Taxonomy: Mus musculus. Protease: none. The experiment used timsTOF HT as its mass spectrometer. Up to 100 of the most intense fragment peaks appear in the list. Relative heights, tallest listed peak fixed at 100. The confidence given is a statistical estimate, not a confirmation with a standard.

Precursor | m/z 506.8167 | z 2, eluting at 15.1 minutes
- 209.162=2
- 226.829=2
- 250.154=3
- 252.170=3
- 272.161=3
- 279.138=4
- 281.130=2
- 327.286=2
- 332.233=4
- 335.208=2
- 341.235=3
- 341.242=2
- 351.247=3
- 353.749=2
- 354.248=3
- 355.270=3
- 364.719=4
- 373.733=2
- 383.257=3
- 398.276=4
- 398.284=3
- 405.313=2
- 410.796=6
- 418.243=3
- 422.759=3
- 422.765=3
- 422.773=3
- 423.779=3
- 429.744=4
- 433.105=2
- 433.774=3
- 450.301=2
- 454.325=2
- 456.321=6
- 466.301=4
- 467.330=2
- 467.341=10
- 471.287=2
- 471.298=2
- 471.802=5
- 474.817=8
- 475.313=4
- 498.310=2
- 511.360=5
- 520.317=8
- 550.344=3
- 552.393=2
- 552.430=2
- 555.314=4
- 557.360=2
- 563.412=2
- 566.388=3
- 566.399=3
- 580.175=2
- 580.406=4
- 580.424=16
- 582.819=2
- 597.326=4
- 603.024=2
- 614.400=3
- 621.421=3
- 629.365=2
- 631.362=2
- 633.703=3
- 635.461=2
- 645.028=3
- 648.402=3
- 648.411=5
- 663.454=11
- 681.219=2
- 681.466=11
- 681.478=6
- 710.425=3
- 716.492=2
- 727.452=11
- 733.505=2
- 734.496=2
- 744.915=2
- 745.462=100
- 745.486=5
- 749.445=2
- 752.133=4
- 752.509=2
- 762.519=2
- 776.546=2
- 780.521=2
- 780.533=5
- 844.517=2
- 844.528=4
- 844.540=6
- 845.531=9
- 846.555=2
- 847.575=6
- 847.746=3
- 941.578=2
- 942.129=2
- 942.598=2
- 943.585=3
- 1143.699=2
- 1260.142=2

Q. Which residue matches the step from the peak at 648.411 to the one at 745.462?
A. Subtraction gives 97.051, which matches the residue mass of proline (P) (97.053).

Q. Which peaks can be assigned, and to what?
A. b_3-H2O = 250.154, y_2 = 279.138, int. PKK = 354.248, int. KLL = 355.270, y_6-NH3²⁺ = 364.719, y_7²⁺ = 422.773, y_4-CH4SO = 456.321, y_8²⁺ = 471.298, parent-CH4SO²⁺ = 474.817, parent-NH3²⁺ = 498.310, y_4 = 520.317, y_5 = 648.411, int. PVPKKL = 663.454, y_6-CH4SO = 681.466, b_7-H2O = 716.492, b_7 = 734.496, y_6 = 745.462, y_7-CH4SO = 780.533, y_7 = 844.528, b_8 = 847.575, y_8 = 941.578

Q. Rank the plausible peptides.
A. APVPKKLLM(+15.99)
Assignment confidence: firm

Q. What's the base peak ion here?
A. The m/z 745.462 peak is y_6, meaning the last 6 residues (PKKLLM), charge 1+.

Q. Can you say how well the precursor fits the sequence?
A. m/z calculated: 506.8148. Resulting error: +3.7 ppm.

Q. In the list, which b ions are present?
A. b7 and b8.

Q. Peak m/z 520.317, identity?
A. The ion observed at m/z 520.317 is y_4. It represents the last 4 residues (KLLM), charge 1+.